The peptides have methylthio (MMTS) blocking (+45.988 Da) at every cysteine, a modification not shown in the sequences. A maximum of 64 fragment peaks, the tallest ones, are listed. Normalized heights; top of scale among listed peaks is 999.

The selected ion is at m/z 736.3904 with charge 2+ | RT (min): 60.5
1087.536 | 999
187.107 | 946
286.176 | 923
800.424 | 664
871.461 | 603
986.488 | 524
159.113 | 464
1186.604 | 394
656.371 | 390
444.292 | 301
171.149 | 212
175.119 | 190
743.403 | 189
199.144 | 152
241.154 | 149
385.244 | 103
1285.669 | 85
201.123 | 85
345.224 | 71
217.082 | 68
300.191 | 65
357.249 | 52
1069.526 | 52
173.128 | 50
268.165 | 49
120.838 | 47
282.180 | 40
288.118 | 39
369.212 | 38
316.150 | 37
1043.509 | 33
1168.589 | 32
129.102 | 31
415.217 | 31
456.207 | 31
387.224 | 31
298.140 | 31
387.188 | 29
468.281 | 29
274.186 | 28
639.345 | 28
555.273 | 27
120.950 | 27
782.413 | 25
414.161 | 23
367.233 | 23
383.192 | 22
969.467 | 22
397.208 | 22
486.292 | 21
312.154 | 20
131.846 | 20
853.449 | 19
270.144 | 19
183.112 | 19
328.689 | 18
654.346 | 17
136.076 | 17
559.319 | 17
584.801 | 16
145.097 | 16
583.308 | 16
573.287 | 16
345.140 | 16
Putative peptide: SVVVTDAGSPDVAVR (confident)
Modified residues: none
Matched intensity: 94%
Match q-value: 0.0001
Observed mass: 1470.766 Da
Residues the ladder does not order: S1-V2
Assignments:
a(2) 159.113
int VV-CO 171.149
int VT-CO 173.128
y(1) 175.119
int VT-H2O 183.112
b(2) 187.107
int VV 199.144
int VT 201.123
int TD 217.082
b(3)-H2O 268.165
y(2) 274.186
int VVT-H2O 282.180
b(3) 286.176
int TDA 288.118
int VTD-H2O 298.140
int VVT 300.191
int PDV 312.154
int VTD 316.150
int TDAG 345.140
y(3) 345.224
a(4) 357.249
b(4)-H2O 367.233
int PDVA 383.192
b(4) 385.244
int VTDA 387.188
int VVTD 415.217
y(4) 444.292
b(5)-H2O 468.281
b(5) 486.292
y(5) 559.319
b(6)-H2O 583.308
y(12)-H2O^2+ 584.801
y(6)-NH3 639.345
b(7)-H2O 654.346
y(6) 656.371
y(7) 743.403
y(8)-H2O 782.413
y(8) 800.424
y(9)-H2O 853.449
y(9) 871.461
y(10)-NH3 969.467
y(10) 986.488
y(11)-H2O 1069.526
y(11) 1087.536
y(12)-H2O 1168.589
y(12) 1186.604
y(13) 1285.669

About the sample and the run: Sample: Marchantia polymorpha. Proteins were digested with trypsin. The peptide ions were fragmented by HCD; the mass spectrometer was Orbitrap Exploris 480.